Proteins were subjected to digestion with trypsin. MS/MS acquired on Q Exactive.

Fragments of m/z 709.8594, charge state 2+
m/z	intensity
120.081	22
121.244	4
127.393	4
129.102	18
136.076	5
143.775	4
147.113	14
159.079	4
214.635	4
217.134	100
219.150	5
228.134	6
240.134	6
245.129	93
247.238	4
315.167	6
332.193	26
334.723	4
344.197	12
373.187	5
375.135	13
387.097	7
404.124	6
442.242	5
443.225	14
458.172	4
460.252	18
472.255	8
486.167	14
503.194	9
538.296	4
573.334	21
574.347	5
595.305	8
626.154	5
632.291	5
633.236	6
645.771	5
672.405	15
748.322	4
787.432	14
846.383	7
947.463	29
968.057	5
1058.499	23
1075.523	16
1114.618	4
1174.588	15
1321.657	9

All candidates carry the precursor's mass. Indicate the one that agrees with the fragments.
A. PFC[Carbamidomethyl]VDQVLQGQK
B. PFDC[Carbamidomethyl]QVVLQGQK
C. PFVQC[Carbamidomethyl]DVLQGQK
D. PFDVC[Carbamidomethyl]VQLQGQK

Candidate C. Totals of matched b and y ions: 9 for A, 9 for B, 15 for C and 8 for D.

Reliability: 99%
Peak labels: {"217.134": "a2", "245.129": "b2", "947.463": "y8", "332.193": "y3", "1058.499": "y9-NH3", "120.081": "immonium F", "573.334": "y5", "129.102": "y1-H2O", "460.252": "y4", "1075.523": "y9", "1174.588": "y10", "672.405": "y6", "147.113": "y1", "787.432": "y7", "443.225": "y4-NH3", "375.135": "internal C[Carbamidomethyl]DV", "344.197": "b3", "1321.657": "y11", "503.194": "internal VQC[Carbamidomethyl]D", "472.255": "b4", "846.383": "b7", "228.134": "internal VQ", "404.124": "internal QC[Carbamidomethyl]D", "315.167": "y3-NH3", "442.242": "y4-H2O", "632.291": "b5"}